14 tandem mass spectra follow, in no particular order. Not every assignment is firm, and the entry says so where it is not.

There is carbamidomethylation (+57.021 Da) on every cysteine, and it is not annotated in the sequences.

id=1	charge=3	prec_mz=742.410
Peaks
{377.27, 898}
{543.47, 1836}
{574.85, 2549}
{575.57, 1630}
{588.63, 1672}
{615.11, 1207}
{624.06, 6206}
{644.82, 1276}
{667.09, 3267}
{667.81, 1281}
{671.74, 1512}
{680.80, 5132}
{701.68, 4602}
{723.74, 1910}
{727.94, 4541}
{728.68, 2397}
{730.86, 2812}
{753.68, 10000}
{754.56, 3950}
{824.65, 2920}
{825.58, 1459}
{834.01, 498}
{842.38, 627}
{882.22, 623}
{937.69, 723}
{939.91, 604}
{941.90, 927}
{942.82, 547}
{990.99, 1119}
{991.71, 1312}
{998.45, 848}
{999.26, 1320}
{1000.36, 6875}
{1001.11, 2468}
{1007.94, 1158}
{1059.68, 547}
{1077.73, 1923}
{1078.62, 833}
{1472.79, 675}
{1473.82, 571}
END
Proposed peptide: LLPEVHEDGSPNLAPIPVTVK
Estimated confidence: strong
Alternative assignments: none
Calculated monoisotopic mass: 2224.2103 Da
Organism: Homo sapiens
Fragment matches: 753.68: y(7) | 1000.36: y(19) 2+ | 701.68: b(13) 2+ | 727.94: b(14)-H2O 2+ | 754.56: y(7) 13C | 667.09: y(19) 3+ | 824.65: y(8) | 574.85: y(11) 2+ | 1077.73: b(10) | 543.47: y(5) | 825.58: y(8) 13C | 644.82: b(12) 2+ | 990.99: b(19) 2+ | 377.27: y(7) 2+ | 1078.62: b(10) 13C | 937.69: y(9) | 1472.79: b(14) | 842.38: b(16) 2+ | 939.91: b(18) 2+ | 1473.82: b(14) 13C | 1059.68: b(10)-H2O

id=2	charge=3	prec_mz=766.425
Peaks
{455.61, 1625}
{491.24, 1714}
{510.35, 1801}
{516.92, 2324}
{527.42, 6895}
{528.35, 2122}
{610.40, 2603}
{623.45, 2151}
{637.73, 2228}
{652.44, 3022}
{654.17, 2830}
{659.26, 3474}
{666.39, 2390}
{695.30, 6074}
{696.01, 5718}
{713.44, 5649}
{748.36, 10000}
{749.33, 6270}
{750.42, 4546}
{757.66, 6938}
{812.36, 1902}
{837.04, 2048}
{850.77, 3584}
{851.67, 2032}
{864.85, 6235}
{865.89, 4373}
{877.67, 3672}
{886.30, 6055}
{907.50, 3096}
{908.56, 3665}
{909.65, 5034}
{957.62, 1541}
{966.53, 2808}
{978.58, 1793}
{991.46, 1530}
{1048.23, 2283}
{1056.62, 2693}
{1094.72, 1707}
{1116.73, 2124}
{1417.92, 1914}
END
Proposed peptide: SKLQIGPPSPGEAQGPLLPSPAR
Estimated confidence: weak
Alternative assignments: none
Fragment matches: 527.42: y(5) | 864.85: y(18) 2+ | 695.30: y(14) 2+ | 886.30: b(18) 2+ | 908.56: b(9) | 850.77: y(8) | 907.50: y(9) | 610.40: b(6)-NH3 | 528.35: y(5) 13C | 851.67: y(8) 13C | 510.35: y(5)-NH3

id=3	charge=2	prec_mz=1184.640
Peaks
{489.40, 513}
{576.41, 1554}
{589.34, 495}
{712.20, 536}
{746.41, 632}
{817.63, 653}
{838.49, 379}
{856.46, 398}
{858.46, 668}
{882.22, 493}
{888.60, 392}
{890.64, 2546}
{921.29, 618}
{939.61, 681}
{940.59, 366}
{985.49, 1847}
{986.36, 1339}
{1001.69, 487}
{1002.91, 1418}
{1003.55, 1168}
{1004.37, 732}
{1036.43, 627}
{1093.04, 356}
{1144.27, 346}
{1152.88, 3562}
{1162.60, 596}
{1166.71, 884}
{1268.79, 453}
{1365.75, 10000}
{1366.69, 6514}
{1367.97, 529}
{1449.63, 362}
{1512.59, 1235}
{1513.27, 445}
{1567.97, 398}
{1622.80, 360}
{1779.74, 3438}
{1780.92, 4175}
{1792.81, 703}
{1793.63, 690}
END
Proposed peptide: ALLGSM[+15.9949]PGLM[+15.9949]PPGLLAAAVSGLGSR
Estimated confidence: very strong
Alternative assignments: none
Calculated monoisotopic mass: 2367.2654 Da
Organism: Homo sapiens
Fragment matches: 1365.75: y(15) | 1366.69: y(15) 13C | 1780.92: y(19) 13C | 1779.74: y(19) | 890.64: y(19) 2+ | 985.49: b(10)-H2O | 576.41: y(6) | 986.36: b(10)-H2O 13C | 1512.59: y(16) | 1003.55: b(10) | 1004.37: b(10) 13C | 1792.81: b(19) | 1793.63: b(19) 13C | 817.63: y(9) | 746.41: y(8) | 489.40: y(5) | 589.34: b(6) | 1001.69: y(11) | 1268.79: y(14) | 856.46: b(9) | 888.60: y(10) | 838.49: b(9)-H2O | 1622.80: b(17)

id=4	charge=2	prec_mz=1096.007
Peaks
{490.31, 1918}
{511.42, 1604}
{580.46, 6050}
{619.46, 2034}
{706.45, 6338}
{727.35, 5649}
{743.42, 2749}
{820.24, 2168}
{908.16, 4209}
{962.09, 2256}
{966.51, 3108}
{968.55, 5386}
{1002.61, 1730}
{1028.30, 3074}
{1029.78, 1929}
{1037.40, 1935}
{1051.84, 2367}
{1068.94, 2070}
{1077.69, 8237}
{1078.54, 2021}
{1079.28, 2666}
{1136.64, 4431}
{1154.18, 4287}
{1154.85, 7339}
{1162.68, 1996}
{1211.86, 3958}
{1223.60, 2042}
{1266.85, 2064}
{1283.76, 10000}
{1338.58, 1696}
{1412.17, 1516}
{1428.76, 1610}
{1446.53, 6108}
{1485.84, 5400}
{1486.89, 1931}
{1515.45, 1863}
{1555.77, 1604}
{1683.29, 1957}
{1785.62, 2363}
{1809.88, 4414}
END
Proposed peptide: DCTLDNKEKFM[+15.9949]SEAVIM[+15.9949]K
Estimated confidence: weak
Alternative assignments: none
Fragment matches: 706.45: y(6) | 1485.84: b(12) | 908.16: y(15) 2+ | 743.42: b(12) 2+ | 1223.60: a(10) | 1486.89: b(12) 13C | 1029.78: y(17)-H2O 2+ | 490.31: b(4)

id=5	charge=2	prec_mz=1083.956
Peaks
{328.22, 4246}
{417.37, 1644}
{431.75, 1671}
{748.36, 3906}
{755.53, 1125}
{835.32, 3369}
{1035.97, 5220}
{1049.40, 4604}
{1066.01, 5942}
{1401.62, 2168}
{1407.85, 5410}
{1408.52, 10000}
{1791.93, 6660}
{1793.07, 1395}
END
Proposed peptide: STPGSNSEPSHHNSEGADNSR
Estimated confidence: weak
Alternative assignments: none
Fragment matches: 1791.93: b(18) | 1407.85: y(13) | 748.36: y(7) | 835.32: y(8) | 1401.62: b(14)-H2O | 1793.07: b(18) 13C

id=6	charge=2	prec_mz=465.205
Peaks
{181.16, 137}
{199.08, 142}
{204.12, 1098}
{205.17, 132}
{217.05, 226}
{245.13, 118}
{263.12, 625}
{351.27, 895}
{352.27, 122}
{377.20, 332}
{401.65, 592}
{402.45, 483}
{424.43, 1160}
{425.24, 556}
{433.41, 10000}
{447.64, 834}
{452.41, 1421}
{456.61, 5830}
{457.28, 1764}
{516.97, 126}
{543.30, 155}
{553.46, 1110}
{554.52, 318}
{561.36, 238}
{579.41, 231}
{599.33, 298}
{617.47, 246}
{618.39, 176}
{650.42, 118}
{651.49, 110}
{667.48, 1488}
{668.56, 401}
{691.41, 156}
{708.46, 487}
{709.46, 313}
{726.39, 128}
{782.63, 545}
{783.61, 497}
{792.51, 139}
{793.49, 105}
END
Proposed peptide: M[+15.9949]DNTTFGK
Estimated confidence: very strong
Alternative assignments: none
Calculated monoisotopic mass: 928.3960 Da
Organism: Homo sapiens
Fragment matches: 456.61: prec-H2O 2+ | 667.48: y(6) | 452.41: y(4) | 553.46: y(5) | 204.12: y(2) | 351.27: y(3) | 263.12: b(2) | 782.63: y(7) | 708.46: b(6)-H2O | 668.56: y(6) 13C | 377.20: b(3) | 554.52: y(5) 13C | 561.36: b(5)-H2O | 579.41: b(5) | 352.27: y(3) 13C

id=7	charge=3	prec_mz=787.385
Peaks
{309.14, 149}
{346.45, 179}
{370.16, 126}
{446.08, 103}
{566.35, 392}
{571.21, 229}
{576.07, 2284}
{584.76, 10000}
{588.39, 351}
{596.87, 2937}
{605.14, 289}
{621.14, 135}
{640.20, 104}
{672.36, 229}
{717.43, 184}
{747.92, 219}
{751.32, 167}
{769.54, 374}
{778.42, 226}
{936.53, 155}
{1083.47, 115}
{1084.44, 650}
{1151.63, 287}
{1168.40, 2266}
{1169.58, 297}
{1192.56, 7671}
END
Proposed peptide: RYIACVYLESNADTTSQGRR
Estimated confidence: weak
Alternative assignments: none
Fragment matches: 584.76: b(9) 2+ | 1192.56: y(11) | 596.87: y(11) 2+ | 576.07: b(9)-H2O 2+ | 1168.40: b(9) | 1084.44: b(19)-H2O 2+ | 566.35: y(15) 3+ | 769.54: b(13)-H2O 2+ | 1169.58: b(9) 13C | 1151.63: b(9)-NH3 | 778.42: b(13) 2+

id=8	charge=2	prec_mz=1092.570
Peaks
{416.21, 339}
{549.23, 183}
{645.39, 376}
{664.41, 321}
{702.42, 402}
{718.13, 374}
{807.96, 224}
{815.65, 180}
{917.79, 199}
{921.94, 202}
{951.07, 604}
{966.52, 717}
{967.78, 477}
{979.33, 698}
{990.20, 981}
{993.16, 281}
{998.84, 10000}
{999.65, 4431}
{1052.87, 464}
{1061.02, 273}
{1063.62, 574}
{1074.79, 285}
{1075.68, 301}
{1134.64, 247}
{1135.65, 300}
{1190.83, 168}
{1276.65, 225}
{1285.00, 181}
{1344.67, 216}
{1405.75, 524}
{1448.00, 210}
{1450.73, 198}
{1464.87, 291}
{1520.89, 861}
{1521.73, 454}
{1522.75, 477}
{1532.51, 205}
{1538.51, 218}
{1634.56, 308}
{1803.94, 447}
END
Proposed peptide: TSPPPAIATTIAM[+15.9949]TLGNDLQR
Estimated confidence: strong
Alternative assignments: none
Calculated monoisotopic mass: 2183.1256 Da
Organism: Homo sapiens
Fragment matches: 998.84: y(19) 2+ | 1520.89: y(14) | 1063.62: y(9) | 1521.73: y(14) 13C | 702.42: y(6) | 645.39: y(5) | 416.21: y(3) | 664.41: b(7) | 1464.87: b(15)-H2O | 1134.64: y(10)

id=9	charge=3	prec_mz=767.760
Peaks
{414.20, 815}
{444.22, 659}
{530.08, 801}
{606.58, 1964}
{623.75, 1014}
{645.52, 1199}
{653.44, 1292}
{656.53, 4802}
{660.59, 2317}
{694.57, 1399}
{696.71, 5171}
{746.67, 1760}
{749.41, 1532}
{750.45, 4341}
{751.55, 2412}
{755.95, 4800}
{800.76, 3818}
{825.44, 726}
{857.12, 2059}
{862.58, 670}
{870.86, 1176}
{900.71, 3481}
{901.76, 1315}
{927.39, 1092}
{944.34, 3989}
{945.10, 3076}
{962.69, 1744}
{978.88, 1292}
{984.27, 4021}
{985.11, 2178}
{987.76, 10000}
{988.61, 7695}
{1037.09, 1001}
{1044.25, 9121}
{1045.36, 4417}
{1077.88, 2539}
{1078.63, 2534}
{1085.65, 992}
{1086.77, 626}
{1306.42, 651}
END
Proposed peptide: DVLSSSLEEQKQLTQLINKK
Estimated confidence: strong
Alternative assignments: none
Calculated monoisotopic mass: 2300.2587 Da
Organism: Homo sapiens
Fragment matches: 987.76: y(17) 2+ | 1044.25: y(18) 2+ | 696.71: y(18) 3+ | 944.34: y(16) 2+ | 800.76: y(13) 2+ | 900.71: y(15) 2+ or b(16) 2+ | 1077.88: b(19) 2+ | 857.12: y(14) 2+ | 1085.65: y(9) | 1086.77: y(9) 13C

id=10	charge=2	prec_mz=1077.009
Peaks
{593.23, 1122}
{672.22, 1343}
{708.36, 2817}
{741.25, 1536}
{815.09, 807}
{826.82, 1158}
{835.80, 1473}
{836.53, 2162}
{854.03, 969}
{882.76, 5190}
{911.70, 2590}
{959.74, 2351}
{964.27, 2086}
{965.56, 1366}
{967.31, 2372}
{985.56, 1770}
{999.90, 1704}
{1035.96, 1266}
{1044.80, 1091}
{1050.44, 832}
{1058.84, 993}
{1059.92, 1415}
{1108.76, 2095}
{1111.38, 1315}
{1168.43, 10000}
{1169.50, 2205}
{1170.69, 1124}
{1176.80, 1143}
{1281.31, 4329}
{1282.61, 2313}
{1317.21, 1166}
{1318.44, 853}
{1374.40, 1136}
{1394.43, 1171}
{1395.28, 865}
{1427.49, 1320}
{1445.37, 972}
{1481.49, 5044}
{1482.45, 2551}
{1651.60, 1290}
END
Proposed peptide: DSEGLGISIIGM[+15.9949]GAGADM[+15.9949]GLEK
Estimated confidence: very strong
Alternative assignments: none
Calculated monoisotopic mass: 2152.0028 Da
Organism: Homo sapiens
Fragment matches: 1168.43: y(12) | 882.76: y(18) 2+ | 1481.49: y(15) | 1281.31: y(13) | 708.36: y(6) | 911.70: y(19) 2+ | 1482.45: y(15) 13C | 1169.50: y(12) 13C | 836.53: y(8) | 964.27: y(10) | 985.56: b(10) | 741.25: b(8)-H2O or y(15) 2+ | 672.22: b(7) | 1427.49: b(16)-H2O | 1111.38: y(11) | 1651.60: y(17) | 1394.43: y(14) | 1374.40: b(15) | 593.23: y(5) | 1395.28: y(14) 13C

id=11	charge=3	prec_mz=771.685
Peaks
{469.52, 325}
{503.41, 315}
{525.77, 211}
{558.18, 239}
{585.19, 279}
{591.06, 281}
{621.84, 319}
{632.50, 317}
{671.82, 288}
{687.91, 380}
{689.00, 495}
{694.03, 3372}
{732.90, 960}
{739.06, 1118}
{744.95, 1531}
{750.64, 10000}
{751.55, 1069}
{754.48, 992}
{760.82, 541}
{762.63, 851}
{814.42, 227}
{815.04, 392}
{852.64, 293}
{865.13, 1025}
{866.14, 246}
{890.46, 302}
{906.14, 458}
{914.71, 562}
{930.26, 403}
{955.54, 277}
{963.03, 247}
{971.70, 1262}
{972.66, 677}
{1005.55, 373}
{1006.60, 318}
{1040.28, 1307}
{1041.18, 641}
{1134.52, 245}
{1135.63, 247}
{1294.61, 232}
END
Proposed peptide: SM[+15.9949]HNVTHNLEEDEEEVTKR
Estimated confidence: very strong
Alternative assignments: none
Calculated monoisotopic mass: 2312.0339 Da
Organism: Homo sapiens
Fragment matches: 694.03: y(17) 3+ | 1040.28: y(17) 2+ | 971.70: y(16) 2+ | 865.13: y(14) 2+ | 914.71: y(15) 2+ | 689.00: y(11) 2+ | 1005.55: y(8) | 890.46: y(7) | 585.19: b(5) | 955.54: b(16) 2+ | 1134.52: y(9) | 814.42: y(13) 2+ | 525.77: b(9) 2+

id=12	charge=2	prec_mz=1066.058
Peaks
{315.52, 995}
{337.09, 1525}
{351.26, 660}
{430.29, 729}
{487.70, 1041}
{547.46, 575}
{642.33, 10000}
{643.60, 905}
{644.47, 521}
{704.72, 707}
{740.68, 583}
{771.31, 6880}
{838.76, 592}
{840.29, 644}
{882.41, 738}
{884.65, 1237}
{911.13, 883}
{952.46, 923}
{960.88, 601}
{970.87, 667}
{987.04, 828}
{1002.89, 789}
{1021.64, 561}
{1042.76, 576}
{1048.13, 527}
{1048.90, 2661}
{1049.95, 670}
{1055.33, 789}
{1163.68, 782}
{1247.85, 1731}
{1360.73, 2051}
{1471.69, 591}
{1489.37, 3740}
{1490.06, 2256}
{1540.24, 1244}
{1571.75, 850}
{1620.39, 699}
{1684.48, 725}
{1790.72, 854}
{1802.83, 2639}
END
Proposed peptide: unknown

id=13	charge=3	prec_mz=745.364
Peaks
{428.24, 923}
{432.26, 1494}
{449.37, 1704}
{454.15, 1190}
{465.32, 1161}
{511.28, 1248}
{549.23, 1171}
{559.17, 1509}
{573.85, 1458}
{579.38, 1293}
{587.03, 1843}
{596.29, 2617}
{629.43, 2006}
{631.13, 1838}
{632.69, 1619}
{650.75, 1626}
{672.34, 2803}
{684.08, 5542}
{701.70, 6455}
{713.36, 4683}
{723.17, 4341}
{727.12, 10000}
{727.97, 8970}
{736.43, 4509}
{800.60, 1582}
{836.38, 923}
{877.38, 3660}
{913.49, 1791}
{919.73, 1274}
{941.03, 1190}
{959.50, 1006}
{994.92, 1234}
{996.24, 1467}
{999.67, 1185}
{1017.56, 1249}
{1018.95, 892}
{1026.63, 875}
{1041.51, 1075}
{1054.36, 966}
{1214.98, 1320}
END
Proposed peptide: no peptide assigned

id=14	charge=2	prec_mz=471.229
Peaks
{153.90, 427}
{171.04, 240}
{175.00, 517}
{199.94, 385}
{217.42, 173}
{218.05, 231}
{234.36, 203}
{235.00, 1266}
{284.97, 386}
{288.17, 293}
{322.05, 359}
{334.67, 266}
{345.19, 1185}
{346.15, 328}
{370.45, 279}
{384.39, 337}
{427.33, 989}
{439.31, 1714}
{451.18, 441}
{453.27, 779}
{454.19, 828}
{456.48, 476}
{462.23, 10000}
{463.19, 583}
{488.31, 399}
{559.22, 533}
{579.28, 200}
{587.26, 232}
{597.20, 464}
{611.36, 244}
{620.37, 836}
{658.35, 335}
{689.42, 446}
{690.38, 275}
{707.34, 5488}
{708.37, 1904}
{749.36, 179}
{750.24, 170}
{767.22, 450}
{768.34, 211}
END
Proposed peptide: SM[+15.9949]SFQGIR
Estimated confidence: strong
Alternative assignments: none
Calculated monoisotopic mass: 940.4437 Da
Organism: Homo sapiens
Fragment matches: 462.23: prec-H2O 2+ | 707.34: y(6) | 708.37: y(6) 13C | 235.00: b(2) | 345.19: y(3) | 620.37: y(5) | 175.00: y(1) | 597.20: b(5) | 767.22: b(7) | 689.42: y(6)-H2O | 451.18: b(4)-H2O | 322.05: b(3) | 288.17: y(2) | 768.34: b(7) 13C | 579.28: b(5)-H2O | 749.36: b(7)-H2O

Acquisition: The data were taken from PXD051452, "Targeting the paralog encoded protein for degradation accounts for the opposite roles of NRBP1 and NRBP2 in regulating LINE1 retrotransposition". Source organism: Homo sapiens. Enzyme: trypsin. MS2 resolution: low (0.5 m/z tolerance).